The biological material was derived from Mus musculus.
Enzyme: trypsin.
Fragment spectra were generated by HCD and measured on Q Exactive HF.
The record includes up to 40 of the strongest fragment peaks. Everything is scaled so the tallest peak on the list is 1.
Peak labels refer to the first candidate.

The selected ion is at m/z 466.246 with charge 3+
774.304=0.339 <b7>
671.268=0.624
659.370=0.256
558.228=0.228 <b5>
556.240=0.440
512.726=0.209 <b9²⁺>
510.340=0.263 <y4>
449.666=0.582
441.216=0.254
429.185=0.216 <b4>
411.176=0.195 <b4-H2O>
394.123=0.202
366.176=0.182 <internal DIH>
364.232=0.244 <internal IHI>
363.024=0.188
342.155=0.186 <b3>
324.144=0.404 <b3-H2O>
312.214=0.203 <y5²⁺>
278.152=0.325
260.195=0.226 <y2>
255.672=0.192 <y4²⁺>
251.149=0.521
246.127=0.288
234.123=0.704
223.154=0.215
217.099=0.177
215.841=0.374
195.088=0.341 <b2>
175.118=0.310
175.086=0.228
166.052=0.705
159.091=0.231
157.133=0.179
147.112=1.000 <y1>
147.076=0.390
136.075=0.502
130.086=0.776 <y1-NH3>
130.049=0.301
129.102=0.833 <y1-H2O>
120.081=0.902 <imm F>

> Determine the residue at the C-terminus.
Lysine (K).

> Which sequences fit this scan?
1) HGFSETDIHILK, probability 99%